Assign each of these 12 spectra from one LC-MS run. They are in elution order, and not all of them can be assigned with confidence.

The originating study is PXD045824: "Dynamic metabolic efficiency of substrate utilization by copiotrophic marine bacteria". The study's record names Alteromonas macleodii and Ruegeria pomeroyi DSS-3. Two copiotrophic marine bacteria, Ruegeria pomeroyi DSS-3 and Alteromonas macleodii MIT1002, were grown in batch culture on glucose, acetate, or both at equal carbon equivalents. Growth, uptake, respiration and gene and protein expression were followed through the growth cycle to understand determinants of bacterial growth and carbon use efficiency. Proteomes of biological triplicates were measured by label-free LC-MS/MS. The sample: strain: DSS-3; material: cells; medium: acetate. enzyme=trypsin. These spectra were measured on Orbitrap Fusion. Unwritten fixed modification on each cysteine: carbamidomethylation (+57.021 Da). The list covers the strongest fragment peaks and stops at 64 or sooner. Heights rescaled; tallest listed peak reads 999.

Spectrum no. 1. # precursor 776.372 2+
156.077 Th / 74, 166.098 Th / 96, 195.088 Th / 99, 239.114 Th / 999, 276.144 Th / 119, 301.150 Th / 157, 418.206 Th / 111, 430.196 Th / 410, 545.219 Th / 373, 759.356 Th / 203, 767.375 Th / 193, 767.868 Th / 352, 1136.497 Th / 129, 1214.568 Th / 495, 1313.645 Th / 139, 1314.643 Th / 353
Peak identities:
m/z 301.15: y3 +N(-nh3)GK
m/z 430.20: y4 +E
m/z 545.22: y5 +D
m/z 759.36: y7 +TL
m/z 1214.57: y12
m/z 1313.65: y13 +V
m/z 239.11: b2 +HT
m/z 767.38: precursor-H2O^2
m/z 767.87: precursor-NH3^2
First choice: HTVAQANATLDEN(-nh3)GK (toss-up, 40%)

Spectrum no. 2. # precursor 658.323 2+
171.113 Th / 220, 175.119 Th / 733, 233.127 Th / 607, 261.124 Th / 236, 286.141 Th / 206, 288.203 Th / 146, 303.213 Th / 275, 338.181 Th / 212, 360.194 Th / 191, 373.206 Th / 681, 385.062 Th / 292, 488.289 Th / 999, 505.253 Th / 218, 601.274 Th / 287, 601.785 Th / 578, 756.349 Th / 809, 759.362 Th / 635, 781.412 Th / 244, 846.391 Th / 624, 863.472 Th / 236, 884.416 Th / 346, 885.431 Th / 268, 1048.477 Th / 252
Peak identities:
m/z 175.12: y1 +R
m/z 288.20: y2 +L
m/z 505.25: y4 +GC
m/z 756.35: y7 +GGH
m/z 884.42: y8 +Q
m/z 601.27: y11^2 +GPY
m/z 171.11: b2 +IG
First choice: IGPYQGGHGCLR at M+1 (near certain, 99%)
Chemical formula: C56H87N19O16S
Organism: Ruegeria pomeroyi
Stretches of unproven order: P3-Y4, G6-H8, G9-C10

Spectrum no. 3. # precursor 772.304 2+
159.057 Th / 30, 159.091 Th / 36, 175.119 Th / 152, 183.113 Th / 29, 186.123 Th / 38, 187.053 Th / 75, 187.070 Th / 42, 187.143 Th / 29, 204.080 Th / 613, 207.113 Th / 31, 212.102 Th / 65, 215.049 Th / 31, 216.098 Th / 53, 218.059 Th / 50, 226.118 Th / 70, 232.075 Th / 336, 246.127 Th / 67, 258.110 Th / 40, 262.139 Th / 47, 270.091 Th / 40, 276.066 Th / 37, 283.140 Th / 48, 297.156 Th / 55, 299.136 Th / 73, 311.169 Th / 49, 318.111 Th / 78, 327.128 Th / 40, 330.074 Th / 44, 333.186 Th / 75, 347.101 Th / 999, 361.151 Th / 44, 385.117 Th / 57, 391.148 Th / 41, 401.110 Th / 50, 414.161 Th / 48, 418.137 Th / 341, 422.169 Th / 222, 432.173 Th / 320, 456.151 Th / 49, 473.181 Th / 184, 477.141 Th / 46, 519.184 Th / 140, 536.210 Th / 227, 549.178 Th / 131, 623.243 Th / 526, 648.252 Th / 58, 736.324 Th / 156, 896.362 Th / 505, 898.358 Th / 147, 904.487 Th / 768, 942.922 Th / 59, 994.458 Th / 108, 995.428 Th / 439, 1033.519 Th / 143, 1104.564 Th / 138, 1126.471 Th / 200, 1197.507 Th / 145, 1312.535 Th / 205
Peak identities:
m/z 262.14: y2 +DK
m/z 422.17: y3 +C
m/z 536.21: y4 +N
m/z 623.24: y5 +S
m/z 736.32: y6 +I
m/z 896.36: y7 +C
m/z 995.43: y8 +V
m/z 1126.47: y9 +M
m/z 1197.51: y10 +A
m/z 1312.54: y11 +D
m/z 232.08: b2 +CA
m/z 347.10: b3 +D
m/z 418.14: b4 +A
m/z 549.18: b5 +M
m/z 648.25: b6 +V
m/z 519.18: y4-NH3
m/z 204.08: a2
m/z 187.07: int(AD)
m/z 258.11: int(ADA)
m/z 276.07: int(CD)
m/z 318.11: int(DAM)
m/z 361.15: int(CIS)
m/z 391.15: int(MVC)
m/z 477.14: int(SNCD)
First choice: CADAMVCISNCDK (near certain, 99%)
Chemical formula: C58H98N18O23S4
Organism: Ruegeria pomeroyi
Stretches of unproven order: C1-A2, D12-K13

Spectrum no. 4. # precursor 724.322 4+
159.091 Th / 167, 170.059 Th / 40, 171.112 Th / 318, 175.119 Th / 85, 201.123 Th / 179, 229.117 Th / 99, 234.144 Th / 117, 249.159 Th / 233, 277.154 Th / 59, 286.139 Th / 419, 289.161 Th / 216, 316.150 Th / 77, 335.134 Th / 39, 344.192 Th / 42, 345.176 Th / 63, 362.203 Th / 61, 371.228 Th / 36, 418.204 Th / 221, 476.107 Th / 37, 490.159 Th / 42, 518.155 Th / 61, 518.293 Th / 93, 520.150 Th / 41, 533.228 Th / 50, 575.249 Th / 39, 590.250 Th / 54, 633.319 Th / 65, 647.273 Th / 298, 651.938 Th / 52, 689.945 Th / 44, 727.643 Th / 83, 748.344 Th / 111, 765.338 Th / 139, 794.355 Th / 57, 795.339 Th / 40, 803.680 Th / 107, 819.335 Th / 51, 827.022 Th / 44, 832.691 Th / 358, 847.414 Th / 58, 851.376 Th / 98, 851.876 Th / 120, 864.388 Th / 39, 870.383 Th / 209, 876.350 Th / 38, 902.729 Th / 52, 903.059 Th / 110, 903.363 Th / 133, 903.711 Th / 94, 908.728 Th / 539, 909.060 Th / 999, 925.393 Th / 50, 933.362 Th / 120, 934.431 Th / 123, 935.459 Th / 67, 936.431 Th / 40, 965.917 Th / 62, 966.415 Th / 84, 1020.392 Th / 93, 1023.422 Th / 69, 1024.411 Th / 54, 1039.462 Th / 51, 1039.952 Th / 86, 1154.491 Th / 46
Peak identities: none made
First choice: unidentified

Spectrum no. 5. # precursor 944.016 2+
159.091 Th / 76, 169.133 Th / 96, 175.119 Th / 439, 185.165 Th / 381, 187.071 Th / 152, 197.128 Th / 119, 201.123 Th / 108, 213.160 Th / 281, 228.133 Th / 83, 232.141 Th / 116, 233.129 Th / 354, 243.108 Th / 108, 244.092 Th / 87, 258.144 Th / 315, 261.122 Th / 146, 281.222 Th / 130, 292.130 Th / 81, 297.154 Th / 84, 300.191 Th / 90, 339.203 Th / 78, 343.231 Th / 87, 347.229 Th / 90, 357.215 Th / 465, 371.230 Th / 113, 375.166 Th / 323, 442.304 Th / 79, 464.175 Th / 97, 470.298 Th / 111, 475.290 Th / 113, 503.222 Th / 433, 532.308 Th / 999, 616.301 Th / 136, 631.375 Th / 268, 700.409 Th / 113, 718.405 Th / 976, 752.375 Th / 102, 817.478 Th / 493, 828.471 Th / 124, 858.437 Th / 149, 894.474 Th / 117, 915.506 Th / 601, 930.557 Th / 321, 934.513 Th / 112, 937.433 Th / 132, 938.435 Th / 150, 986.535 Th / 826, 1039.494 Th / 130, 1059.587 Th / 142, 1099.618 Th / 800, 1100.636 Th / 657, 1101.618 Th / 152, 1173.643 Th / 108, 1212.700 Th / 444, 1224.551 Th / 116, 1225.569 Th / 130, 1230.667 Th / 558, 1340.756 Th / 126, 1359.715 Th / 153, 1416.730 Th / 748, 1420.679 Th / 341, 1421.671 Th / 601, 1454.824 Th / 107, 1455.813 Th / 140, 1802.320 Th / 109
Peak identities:
m/z 347.23: y3 +SLK
m/z 475.29: y5 +GA
m/z 532.31: y6 +G
m/z 631.38: y7 +V
m/z 718.41: y8 +S
m/z 817.48: y9 +V
m/z 930.56: y10 +I
m/z 1173.64: y12 +NE
m/z 1230.67: y13 +G
m/z 1359.72: y14 +E
m/z 1416.73: y15 +G
m/z 213.16: b2 +VL
m/z 300.19: b3 +S
m/z 357.22: b4 +G
m/z 470.30: b5 +L
m/z 339.20: b4-H2O
m/z 185.17: a2
m/z 442.30: a5
m/z 934.51: precursor-H2O^2
m/z 187.07: int(GE)
m/z 201.12: int(LS)
m/z 228.13: int(GLG)
m/z 244.09: int(NE)
m/z 258.14: int(LSG)
m/z 371.23: int(LSGL)
First choice: VLSGLGEGNEIVSVGGASLK at M+1 (near certain, 99%)
Chemical formula: C81H140N22O29
Organism: Ruegeria pomeroyi
Stretches of unproven order: V1-L2, N9-E10, G16-A17, S18-K20

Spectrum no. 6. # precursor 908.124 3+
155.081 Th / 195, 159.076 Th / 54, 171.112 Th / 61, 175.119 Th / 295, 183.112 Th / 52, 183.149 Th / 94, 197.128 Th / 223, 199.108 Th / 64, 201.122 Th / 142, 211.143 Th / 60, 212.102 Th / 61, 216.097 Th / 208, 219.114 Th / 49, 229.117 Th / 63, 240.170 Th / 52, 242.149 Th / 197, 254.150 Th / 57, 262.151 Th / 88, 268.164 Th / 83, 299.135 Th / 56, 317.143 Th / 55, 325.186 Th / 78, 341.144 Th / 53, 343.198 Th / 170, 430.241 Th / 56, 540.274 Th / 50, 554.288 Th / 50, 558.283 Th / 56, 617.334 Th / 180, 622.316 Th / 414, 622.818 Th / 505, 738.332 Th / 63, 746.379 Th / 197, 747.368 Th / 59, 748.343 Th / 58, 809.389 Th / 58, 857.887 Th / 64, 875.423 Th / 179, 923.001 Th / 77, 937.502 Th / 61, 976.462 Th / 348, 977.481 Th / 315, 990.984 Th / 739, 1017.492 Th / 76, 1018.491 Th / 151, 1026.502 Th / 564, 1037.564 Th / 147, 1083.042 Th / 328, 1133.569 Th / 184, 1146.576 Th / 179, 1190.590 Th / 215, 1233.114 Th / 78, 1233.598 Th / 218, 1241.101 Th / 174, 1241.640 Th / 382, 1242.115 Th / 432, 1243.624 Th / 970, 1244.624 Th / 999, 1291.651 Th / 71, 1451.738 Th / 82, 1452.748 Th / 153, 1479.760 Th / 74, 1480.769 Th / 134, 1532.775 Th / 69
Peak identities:
m/z 175.12: y1 +R
m/z 262.15: y2 +S
m/z 617.33: y5 +NIQ
m/z 746.38: y6 +E
m/z 875.42: y7 +E
m/z 976.46: y8 +T
m/z 1146.58: y10 +GL
m/z 1243.62: y11 +P
m/z 622.32: y11^2
m/z 748.34: y13^2 +TE(na)
m/z 990.98: y18^2
m/z 1026.50: y19^2 +A
m/z 1083.04: y20^2 +L
m/z 1133.57: y21^2 +T
m/z 1190.59: y22^2 +N
m/z 1241.10: y23^2 +T
m/z 242.15: b3 +AAV
m/z 343.20: b4 +T
m/z 558.28: b6 +NT
m/z 1479.76: b15
m/z 1017.49: y19-H2O^2
m/z 325.19: b4-H2O
m/z 540.27: b6-H2O
m/z 155.08: int(PG)
m/z 159.08: int(GT)
m/z 171.11: int(AV)
m/z 183.11: int(VT-H2O)
m/z 183.15: int(PL-CO)
m/z 201.12: int(VT)
m/z 211.14: int(PL)
m/z 216.10: int(TN)
m/z 219.11: int(FA)
m/z 268.16: int(PGL)
m/z 299.14: int(TNT-H2O)
m/z 317.14: int(TNT)
m/z 622.82: y11^2 iso1
m/z 1244.62: y11 iso1
First choice: AAVTNTLAPLFAGTEPGLTEENIQSR with a sodium ion in place of a proton (+21.982 Da); the site is not settled (very likely, 90%)
Organism: Ruegeria pomeroyi

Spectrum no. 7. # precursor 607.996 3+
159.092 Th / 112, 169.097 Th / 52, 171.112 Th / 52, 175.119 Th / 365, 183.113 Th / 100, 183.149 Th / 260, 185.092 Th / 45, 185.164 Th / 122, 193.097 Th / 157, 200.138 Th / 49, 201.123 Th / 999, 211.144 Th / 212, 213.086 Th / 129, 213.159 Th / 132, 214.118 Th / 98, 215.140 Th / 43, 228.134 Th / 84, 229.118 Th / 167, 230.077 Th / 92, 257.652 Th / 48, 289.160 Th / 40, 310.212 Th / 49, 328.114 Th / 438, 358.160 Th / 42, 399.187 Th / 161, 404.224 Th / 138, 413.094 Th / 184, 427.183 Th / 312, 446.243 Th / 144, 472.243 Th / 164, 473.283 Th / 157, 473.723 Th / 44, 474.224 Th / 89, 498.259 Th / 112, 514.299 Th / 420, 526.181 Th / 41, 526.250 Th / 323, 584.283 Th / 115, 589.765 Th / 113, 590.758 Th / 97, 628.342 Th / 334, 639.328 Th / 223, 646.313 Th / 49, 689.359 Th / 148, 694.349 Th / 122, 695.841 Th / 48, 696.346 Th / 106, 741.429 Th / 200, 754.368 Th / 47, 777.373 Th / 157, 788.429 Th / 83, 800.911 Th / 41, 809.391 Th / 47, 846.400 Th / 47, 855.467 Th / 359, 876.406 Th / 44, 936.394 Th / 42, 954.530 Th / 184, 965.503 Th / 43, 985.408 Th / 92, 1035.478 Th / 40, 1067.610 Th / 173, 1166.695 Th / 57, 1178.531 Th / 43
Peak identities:
m/z 175.12: y1 +R
m/z 514.30: y4 +PLE
m/z 257.65: y4^2
m/z 628.34: y5 +N
m/z 741.43: y6 +I
m/z 855.47: y7 +N
m/z 954.53: y8 +V
m/z 1067.61: y9 +I
m/z 1166.70: y10 +V
m/z 229.12: b2 +DL
m/z 754.37: b7
m/z 788.43: y14-NH3^2
m/z 201.12: a2
m/z 328.11: int(PDD)
m/z 427.18: int(PDDV)
m/z 526.25: int(PDDVV)
First choice: DLPDDVVIVNINPLER at M+1 (near certain, 99%)
Chemical formula: C80H133N21O27
Organism: Ruegeria pomeroyi
Stretches of unproven order: D1-L2, P3-V6, P13-E15

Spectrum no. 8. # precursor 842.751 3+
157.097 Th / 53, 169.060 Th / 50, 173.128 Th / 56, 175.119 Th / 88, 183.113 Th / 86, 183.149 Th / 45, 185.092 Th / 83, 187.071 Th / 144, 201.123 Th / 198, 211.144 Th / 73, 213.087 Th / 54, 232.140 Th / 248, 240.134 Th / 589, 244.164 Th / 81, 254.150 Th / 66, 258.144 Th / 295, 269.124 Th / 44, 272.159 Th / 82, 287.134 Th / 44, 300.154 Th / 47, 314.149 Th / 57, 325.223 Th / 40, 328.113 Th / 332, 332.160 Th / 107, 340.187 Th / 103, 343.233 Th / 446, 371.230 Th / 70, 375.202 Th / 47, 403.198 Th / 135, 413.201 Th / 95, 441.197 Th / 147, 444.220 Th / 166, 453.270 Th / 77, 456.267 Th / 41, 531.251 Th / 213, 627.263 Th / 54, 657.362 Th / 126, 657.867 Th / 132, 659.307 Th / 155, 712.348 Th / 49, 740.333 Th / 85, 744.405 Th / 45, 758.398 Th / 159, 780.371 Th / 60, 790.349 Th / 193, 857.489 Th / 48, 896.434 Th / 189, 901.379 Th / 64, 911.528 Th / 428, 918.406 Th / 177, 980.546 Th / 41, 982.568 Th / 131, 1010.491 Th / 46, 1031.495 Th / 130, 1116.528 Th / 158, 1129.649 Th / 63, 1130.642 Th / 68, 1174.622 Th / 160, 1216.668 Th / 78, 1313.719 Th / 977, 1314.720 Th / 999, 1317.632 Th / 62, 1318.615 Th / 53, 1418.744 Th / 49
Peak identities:
m/z 175.12: y1 +R
m/z 232.14: y2 +G
m/z 444.22: y4 +PD
m/z 531.25: y5 +S
m/z 659.31: y6 +Q
m/z 790.35: y7 +M
m/z 918.41: y8 +Q
m/z 1031.50: y9 +L
m/z 1317.63: y12 +GTQ
m/z 780.37: y14^2 +EL
m/z 187.07: b2 +EG
m/z 300.15: b3 +I
m/z 627.26: b6 +PDD
m/z 901.38: y8-NH3
m/z 169.06: b2-H2O
m/z 272.16: a3
m/z 269.12: int(GTQ-H2O)
m/z 287.13: int(GTQ)
m/z 328.11: int(PDD)
m/z 441.20: int(IPDD)
First choice: EGIPDDIP(ox)LELGTQLQMQSPDGR at M+1 (very likely, 85%)
Chemical formula: C106H173N29O40S
Organism: Ruegeria pomeroyi
Stretches of unproven order: E1-G2, P4-D6, I7-L9, E10-L11, G12-Q14, P20-D21

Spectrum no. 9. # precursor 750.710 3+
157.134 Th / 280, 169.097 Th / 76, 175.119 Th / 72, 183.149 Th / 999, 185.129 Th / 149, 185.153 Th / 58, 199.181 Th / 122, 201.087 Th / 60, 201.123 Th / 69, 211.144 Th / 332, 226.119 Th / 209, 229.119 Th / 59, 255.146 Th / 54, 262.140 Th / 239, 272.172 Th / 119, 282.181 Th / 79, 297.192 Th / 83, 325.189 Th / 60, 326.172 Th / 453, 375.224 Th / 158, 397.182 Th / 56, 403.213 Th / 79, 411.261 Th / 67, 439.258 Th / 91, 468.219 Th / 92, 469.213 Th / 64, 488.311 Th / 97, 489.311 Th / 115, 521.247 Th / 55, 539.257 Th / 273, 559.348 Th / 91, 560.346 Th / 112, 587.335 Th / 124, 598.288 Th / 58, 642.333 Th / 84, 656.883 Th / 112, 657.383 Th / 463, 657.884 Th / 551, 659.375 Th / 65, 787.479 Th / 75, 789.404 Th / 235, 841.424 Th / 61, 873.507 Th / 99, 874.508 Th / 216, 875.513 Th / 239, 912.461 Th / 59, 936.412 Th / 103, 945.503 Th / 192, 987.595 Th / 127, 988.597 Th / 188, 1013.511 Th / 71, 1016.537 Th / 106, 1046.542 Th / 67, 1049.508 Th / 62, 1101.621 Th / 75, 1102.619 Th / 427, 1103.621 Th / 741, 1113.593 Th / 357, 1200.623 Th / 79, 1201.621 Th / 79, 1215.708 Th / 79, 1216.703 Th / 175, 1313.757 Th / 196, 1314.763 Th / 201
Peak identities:
m/z 175.12: y1 +R
m/z 272.17: y2 +P
m/z 403.21: y3 +M
m/z 587.34: y5 +AL
m/z 789.40: y7 +MA
m/z 945.50: y9 +GV
m/z 1016.54: y10 +A
m/z 1113.59: y11 +P
m/z 1200.62: y12 +S
m/z 397.18: b4
m/z 468.22: b5 +A
m/z 539.26: b6 +A
m/z 936.41: b10
m/z 1049.51: b11 +L
m/z 255.15: y2-NH3
m/z 521.25: b6-H2O
m/z 1201.62: y12 iso1
First choice: TSHAAAPQDGLSPAGVMAALMPR at M+1 (near certain, 99%)
Chemical formula: C95H157N29O30S2
Organism: Ruegeria pomeroyi
Stretches of unproven order: T1-A4, P7-G10, G15-V16, M17-A18, A19-L20

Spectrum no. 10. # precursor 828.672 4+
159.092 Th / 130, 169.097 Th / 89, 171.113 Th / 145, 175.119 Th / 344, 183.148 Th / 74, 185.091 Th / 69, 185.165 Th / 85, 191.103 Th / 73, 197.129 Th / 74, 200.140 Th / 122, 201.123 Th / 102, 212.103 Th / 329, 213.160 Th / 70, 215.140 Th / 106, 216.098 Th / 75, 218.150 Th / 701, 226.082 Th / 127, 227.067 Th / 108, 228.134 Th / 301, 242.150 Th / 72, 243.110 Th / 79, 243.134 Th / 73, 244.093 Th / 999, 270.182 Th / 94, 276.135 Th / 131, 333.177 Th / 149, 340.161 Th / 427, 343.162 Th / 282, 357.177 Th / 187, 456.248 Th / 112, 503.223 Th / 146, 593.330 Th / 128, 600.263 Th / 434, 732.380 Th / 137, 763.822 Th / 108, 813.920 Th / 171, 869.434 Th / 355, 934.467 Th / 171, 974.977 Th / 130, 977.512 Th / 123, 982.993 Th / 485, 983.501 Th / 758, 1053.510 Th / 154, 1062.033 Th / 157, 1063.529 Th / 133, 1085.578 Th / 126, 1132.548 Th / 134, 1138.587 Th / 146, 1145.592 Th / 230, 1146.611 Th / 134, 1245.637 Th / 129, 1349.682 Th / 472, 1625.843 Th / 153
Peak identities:
m/z 218.15: y2 +AK
m/z 333.18: y3 +D
m/z 593.33: y5 +FI
m/z 1145.59: y10
m/z 1349.68: y12 +GF
m/z 1625.84: y14 +YI
m/z 934.47: y16^2 +NQ
m/z 982.99: y17^2 +P
m/z 1062.03: y19^2 +GT
m/z 244.09: b2 +DQ
m/z 357.18: b3 +L
m/z 600.26: b5 +NE
m/z 869.43: b8 +VVA
m/z 200.14: y2-H2O
m/z 201.12: y2-NH3
m/z 1053.51: y19-NH3^2
m/z 226.08: b2-H2O
m/z 227.07: b2-NH3
m/z 216.10: a2
m/z 171.11: int(VA)
m/z 185.09: int(SP)
m/z 212.10: int(PN)
m/z 228.13: int(LN)
m/z 242.15: int(QL)
m/z 243.11: int(NQ)
m/z 270.18: int(VVA)
m/z 276.14: int(AFG)
m/z 340.16: int(PNQ)
m/z 343.16: int(NEV)
m/z 456.25: int(LNEV)
m/z 503.22: int(PNQY)
m/z 983.50: y17^2 iso1
First choice: DQLNEVVAFGLGTPNQYIGFSPRPDFIDAK at M+3 (very likely, 90%)
Chemical formula: C151H226N38O46
Organism: Ruegeria pomeroyi
Stretches of unproven order: D1-Q2, N4-E5, V6-A8, F9-L11, G12-T13, N15-Q16, Y17-I18, G19-F20, S21-D25, F26-I27, A29-K30

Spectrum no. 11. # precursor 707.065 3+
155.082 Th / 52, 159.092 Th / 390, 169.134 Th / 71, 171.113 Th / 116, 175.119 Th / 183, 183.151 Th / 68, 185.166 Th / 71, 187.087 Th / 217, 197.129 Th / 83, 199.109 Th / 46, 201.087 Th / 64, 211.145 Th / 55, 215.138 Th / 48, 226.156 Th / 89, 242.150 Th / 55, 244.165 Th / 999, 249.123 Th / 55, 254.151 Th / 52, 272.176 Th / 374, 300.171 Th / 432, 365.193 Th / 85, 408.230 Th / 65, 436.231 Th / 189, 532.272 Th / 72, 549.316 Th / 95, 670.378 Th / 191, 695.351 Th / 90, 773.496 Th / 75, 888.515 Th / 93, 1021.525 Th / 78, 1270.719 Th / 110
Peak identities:
m/z 244.17: y2 +PK
m/z 773.50: y7
m/z 888.52: y8 +D
m/z 1270.72: y12
m/z 300.17: b2 +LW
m/z 226.16: y2-H2O
m/z 272.18: a2
m/z 155.08: int(GP)
m/z 183.15: int(PI-CO)
m/z 211.15: int(PI)
m/z 365.19: int(LNH)
m/z 436.23: int(ALNH)
m/z 159.09: immonium W
First choice: LWALNHIDGPIDGVLFIPK at M+1 (very likely, 85%)
Chemical formula: C102H156N24O25
Organism: Ruegeria pomeroyi
Stretches of unproven order: L1-W2, A3-I7, D8-I11, G13-I17, P18-K19

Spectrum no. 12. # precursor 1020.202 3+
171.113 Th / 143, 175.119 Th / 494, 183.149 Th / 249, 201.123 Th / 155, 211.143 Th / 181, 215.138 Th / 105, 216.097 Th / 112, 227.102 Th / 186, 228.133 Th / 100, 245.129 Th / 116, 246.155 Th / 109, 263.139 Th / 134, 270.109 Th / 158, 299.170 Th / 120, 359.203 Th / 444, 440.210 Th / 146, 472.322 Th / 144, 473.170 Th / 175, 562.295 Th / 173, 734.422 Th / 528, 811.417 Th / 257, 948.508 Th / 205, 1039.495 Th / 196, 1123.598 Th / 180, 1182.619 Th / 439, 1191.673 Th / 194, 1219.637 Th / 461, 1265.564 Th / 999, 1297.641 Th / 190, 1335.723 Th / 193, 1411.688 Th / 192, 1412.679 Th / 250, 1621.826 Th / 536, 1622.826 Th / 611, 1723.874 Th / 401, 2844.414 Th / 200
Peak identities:
m/z 175.12: y1 +R
m/z 246.16: y2 +A
m/z 472.32: y4 +LL
m/z 734.42: y6 +FD
m/z 948.51: y8 +VD
m/z 1182.62: y10 +SF
m/z 1297.64: y11 +D
m/z 1411.69: y12 +N
m/z 1621.83: y14 +PL
m/z 811.42: y14^2
m/z 201.12: b2 +LS
m/z 562.30: b11^2
m/z 1335.72: b13 +LV
m/z 359.20: y6-NH3^2
m/z 1219.64: b12-NH3
m/z 171.11: int(VA)
m/z 183.15: int(PL-CO)
m/z 211.14: int(PL)
m/z 215.14: int(TL)
m/z 216.10: int(SQ)
m/z 228.13: int(QV)
m/z 299.17: int(QVA)
m/z 440.21: int(PLND)
m/z 1412.68: y12 iso1
m/z 1622.83: y14 iso1
First choice: LSQVAHSLADTLVTPLNDSFVDFDLLAR at M+1 (very likely, 90%)
Chemical formula: C137H217N35O44
Organism: Ruegeria pomeroyi
Stretches of unproven order: L1-S2, Q3-T11, L12-V13, P15-L16, S19-F20, V21-D22, F23-D24